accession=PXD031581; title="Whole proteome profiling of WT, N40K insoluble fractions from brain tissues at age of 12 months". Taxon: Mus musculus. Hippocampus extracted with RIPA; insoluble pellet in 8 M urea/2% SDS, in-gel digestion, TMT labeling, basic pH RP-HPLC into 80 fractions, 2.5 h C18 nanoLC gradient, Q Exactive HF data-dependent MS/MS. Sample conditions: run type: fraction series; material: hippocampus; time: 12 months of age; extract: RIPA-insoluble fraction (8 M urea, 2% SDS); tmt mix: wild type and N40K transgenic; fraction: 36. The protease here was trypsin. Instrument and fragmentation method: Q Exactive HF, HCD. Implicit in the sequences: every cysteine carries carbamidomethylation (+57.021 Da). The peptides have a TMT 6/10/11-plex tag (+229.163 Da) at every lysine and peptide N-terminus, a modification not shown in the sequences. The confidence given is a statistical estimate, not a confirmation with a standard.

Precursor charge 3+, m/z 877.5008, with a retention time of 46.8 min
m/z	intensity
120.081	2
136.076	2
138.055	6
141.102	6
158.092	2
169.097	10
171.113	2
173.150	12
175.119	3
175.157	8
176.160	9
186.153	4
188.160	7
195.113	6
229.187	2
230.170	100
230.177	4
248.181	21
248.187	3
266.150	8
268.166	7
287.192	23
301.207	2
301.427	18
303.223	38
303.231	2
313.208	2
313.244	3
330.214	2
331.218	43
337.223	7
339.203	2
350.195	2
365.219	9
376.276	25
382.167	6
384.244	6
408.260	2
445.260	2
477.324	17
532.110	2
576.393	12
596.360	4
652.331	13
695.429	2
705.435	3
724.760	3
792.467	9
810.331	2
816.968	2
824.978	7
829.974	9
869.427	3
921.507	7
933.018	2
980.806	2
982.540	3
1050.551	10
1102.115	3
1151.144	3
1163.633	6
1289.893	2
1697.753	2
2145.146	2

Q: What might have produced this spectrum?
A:
1. TPPAVATDQKLEESEVTK, secure, 99%

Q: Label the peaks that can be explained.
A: 376.28: y1 +K, 477.32: y2 +T, 576.39: y3 +V, 705.44: y4 +E, 792.47: y5 +S, 921.51: y6 +E, 1050.55: y7 +E, 1163.63: y8 +L, 824.98: y10++ +QK, 933.02: y12++ +TD, 1102.12: y16++, 331.22: b1 +T, 596.36: b4 +PPA, 695.43: b5 +V, 982.54: b8 +ATD, 303.22: a1, 266.15: int PPA, 268.17: int PAV, 339.20: int PAVA, 365.22: int PPAV, 230.17: cleaved tag

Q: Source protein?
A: Protein piccolo (Pclo, Q9QYX7), residues 1120 to 1137.

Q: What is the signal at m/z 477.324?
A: The ion y2 accounts for m/z 477.324: the last 2 residues (TK), charge 1+.

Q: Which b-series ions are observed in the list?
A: b1, b4, b5 and b8.